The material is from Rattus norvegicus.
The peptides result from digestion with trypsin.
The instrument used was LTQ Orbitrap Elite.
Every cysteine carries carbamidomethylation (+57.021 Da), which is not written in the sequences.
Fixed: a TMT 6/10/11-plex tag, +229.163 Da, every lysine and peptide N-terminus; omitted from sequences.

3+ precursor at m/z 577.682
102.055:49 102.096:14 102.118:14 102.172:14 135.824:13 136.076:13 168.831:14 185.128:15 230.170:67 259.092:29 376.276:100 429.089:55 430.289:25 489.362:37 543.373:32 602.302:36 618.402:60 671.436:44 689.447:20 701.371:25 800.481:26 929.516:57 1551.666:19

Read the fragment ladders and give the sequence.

Taking the precursor at m/z 577.682 with its charge of 3+, we get a neutral mass of 1730.024 Da.

Beginning at water plus a proton (19.018), read the y ions from the C-terminus:
y1 376.276: +357.258 = K(+229.16)
y2 489.362: +113.086 = L/I
y3 618.402: +129.040 = E
y4 689.447: +71.045 = A
Spacing between the final y ion and MH+: 1041.58 = residues not identified by this step

b ladder (N-terminus first), start = proton (1.007):
b2 430.289: +429.282 = a gap, perhaps L/I + S, or T + V, after taking off the terminal +229.16
b3 543.373: +113.084 = L/I
b4 671.436: +128.063 = Q
b5 800.481: +129.045 = E
b6 929.516: +129.035 = E

Joining the ladders at b 929.516 and y 689.447: 113.08 = L/I

These steps get as far as (429.282 Da)LQEELAELK, leaving the gaps open. Each L may be isoleucine.

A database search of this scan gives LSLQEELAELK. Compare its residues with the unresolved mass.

The gap of 429.282 is [TMT6plex]-LS, calculated 429.279.
The whole peptide comes to 1730.023 Da, against 1730.024 measured.

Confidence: 99%
Peak annotations: 376.28 is y1, 230.17 is intact tag, 618.40 is y3, 929.52 is b6, 102.06 is imm(E), 671.44 is b4, 489.36 is y2, 543.37 is b3, 259.09 is internal EE, 800.48 is b5, 430.29 is b2, 689.45 is y4, 185.13 is internal LA